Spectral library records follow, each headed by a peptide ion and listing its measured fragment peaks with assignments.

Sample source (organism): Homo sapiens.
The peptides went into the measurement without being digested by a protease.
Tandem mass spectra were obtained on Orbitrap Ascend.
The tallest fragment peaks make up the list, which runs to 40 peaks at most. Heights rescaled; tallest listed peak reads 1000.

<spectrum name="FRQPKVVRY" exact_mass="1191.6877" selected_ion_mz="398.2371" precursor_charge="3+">
<ions>
  <Peak mz="1192.70" intensity="1000" ann="precursor"/>
  <Peak mz="1029.63" intensity="629"/>
  <Peak mz="136.08" intensity="584" ann="Y immonium"/>
  <Peak mz="120.08" intensity="451" ann="F immonium"/>
  <Peak mz="536.32" intensity="414" ann="y4"/>
  <Peak mz="241.19" intensity="336"/>
  <Peak mz="129.10" intensity="333"/>
  <Peak mz="682.39" intensity="270"/>
  <Peak mz="437.25" intensity="233" ann="y3"/>
  <Peak mz="432.24" intensity="217" ann="b3"/>
  <Peak mz="227.18" intensity="216"/>
  <Peak mz="182.08" intensity="195" ann="y1"/>
  <Peak mz="339.25" intensity="193"/>
  <Peak mz="319.11" intensity="187"/>
  <Peak mz="110.07" intensity="161"/>
  <Peak mz="304.18" intensity="148" ann="b2"/>
  <Peak mz="226.16" intensity="143"/>
  <Peak mz="165.05" intensity="130"/>
  <Peak mz="381.18" intensity="116"/>
  <Peak mz="175.09" intensity="96"/>
  <Peak mz="315.20" intensity="88"/>
  <Peak mz="672.38" intensity="87"/>
  <Peak mz="386.21" intensity="81"/>
  <Peak mz="221.09" intensity="73"/>
  <Peak mz="287.15" intensity="72" ann="b2-NH3"/>
  <Peak mz="664.42" intensity="71" ann="y5"/>
  <Peak mz="380.19" intensity="70"/>
  <Peak mz="373.26" intensity="69"/>
  <Peak mz="585.34" intensity="67"/>
  <Peak mz="575.33" intensity="62"/>
  <Peak mz="187.11" intensity="62"/>
  <Peak mz="343.55" intensity="60"/>
  <Peak mz="317.18" intensity="60"/>
  <Peak mz="188.07" intensity="58"/>
  <Peak mz="274.19" intensity="56"/>
  <Peak mz="378.73" intensity="53" ann="b6++"/>
  <Peak mz="166.09" intensity="50"/>
  <Peak mz="119.05" intensity="50"/>
  <Peak mz="115.09" intensity="50"/>
  <Peak mz="462.25" intensity="49"/>
</ions>
</spectrum>
Conf.: secure, 99%

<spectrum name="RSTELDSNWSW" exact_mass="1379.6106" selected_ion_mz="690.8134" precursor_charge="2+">
<ions>
  <Peak mz="188.07" intensity="1000"/>
  <Peak mz="1089.50" intensity="982" ann="b9"/>
  <Peak mz="903.42" intensity="906" ann="b8"/>
  <Peak mz="1379.74" intensity="784"/>
  <Peak mz="159.09" intensity="602" ann="W immonium"/>
  <Peak mz="129.10" intensity="553"/>
  <Peak mz="292.13" intensity="540" ann="y2"/>
  <Peak mz="1176.53" intensity="534" ann="b10"/>
  <Peak mz="120.08" intensity="492"/>
  <Peak mz="136.08" intensity="447"/>
  <Peak mz="205.10" intensity="446" ann="y1"/>
  <Peak mz="587.32" intensity="443" ann="b5"/>
  <Peak mz="1061.51" intensity="405" ann="a9"/>
  <Peak mz="1214.58" intensity="395"/>
  <Peak mz="1047.47" intensity="345"/>
  <Peak mz="130.07" intensity="344"/>
  <Peak mz="702.34" intensity="245" ann="b6"/>
  <Peak mz="1380.64" intensity="231"/>
  <Peak mz="277.12" intensity="200"/>
  <Peak mz="1232.59" intensity="189"/>
  <Peak mz="598.79" intensity="183"/>
  <Peak mz="1084.53" intensity="176"/>
  <Peak mz="1158.51" intensity="160" ann="b10-H2O"/>
  <Peak mz="182.08" intensity="152"/>
  <Peak mz="1062.50" intensity="150"/>
  <Peak mz="789.37" intensity="146" ann="b7"/>
  <Peak mz="1176.63" intensity="145"/>
  <Peak mz="1028.57" intensity="142"/>
  <Peak mz="957.44" intensity="138"/>
  <Peak mz="875.42" intensity="126" ann="a8"/>
  <Peak mz="939.43" intensity="122"/>
  <Peak mz="682.45" intensity="120"/>
  <Peak mz="146.06" intensity="117"/>
  <Peak mz="166.09" intensity="115"/>
  <Peak mz="956.44" intensity="113"/>
  <Peak mz="579.32" intensity="108"/>
  <Peak mz="847.45" intensity="99"/>
  <Peak mz="1000.58" intensity="95"/>
  <Peak mz="367.00" intensity="92"/>
  <Peak mz="1148.53" intensity="89" ann="a10"/>
</ions>
</spectrum>
Conf.: secure, 99%

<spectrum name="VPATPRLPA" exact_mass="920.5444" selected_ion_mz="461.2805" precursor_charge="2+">
<ions>
  <Peak mz="822.48" intensity="1000" ann="y8"/>
  <Peak mz="725.43" intensity="562" ann="y7"/>
  <Peak mz="553.35" intensity="363" ann="y5"/>
  <Peak mz="804.47" intensity="357" ann="y8-H2O"/>
  <Peak mz="654.39" intensity="333" ann="y6"/>
  <Peak mz="636.38" intensity="115" ann="y6-H2O"/>
  <Peak mz="921.55" intensity="95" ann="precursor"/>
  <Peak mz="707.42" intensity="80" ann="y7-H2O"/>
  <Peak mz="141.10" intensity="77"/>
  <Peak mz="270.15" intensity="75" ann="internal PAT"/>
  <Peak mz="169.10" intensity="66" ann="y2-H2O"/>
  <Peak mz="169.13" intensity="64" ann="a2"/>
  <Peak mz="187.11" intensity="46" ann="y2"/>
  <Peak mz="766.39" intensity="42"/>
  <Peak mz="197.13" intensity="40" ann="b2"/>
  <Peak mz="903.54" intensity="26"/>
  <Peak mz="610.37" intensity="25"/>
  <Peak mz="136.08" intensity="23"/>
  <Peak mz="129.10" intensity="19"/>
  <Peak mz="226.12" intensity="18"/>
  <Peak mz="120.08" intensity="17"/>
  <Peak mz="603.33" intensity="17"/>
  <Peak mz="681.41" intensity="16"/>
  <Peak mz="369.21" intensity="16" ann="b4"/>
  <Peak mz="268.17" intensity="16" ann="b3"/>
  <Peak mz="751.45" intensity="12"/>
  <Peak mz="808.49" intensity="11"/>
  <Peak mz="607.35" intensity="11"/>
</ions>
</spectrum>
Conf.: secure, 99%